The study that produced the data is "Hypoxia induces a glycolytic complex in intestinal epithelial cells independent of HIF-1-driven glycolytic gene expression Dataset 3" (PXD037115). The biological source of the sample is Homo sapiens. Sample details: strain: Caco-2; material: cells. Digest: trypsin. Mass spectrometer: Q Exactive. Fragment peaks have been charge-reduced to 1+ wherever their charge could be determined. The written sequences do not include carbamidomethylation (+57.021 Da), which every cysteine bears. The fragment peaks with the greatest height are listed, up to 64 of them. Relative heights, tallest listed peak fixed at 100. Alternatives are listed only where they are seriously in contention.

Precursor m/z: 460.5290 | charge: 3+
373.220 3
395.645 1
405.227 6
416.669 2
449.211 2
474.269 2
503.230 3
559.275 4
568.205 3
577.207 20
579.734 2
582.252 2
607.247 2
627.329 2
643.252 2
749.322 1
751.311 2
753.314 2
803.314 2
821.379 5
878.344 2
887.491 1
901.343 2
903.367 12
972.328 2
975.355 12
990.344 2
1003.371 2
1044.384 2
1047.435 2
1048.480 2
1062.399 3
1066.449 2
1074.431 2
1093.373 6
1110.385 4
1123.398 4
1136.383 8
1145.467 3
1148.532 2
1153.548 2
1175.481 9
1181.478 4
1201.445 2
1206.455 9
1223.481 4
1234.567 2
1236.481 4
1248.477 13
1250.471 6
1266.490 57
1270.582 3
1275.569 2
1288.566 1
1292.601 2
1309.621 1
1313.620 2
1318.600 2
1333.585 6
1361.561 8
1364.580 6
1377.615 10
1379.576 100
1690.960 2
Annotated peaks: y3 (405.23); y8 (990.34); y9²⁺ (577.21); y10 (1266.49); b8 (975.36); b9 (1074.43); y8-H2O (972.33); y9-NH3 (1136.38); y9-H2O²⁺ (568.21); y10-H2O (1248.48); precursor (1379.58)
Possible peptides:
  ILYSQCGDVMR + a calcium ion in place of two protons (+37.947 Da) (site open) - 0.90
Neutral mass: 1378.565 Da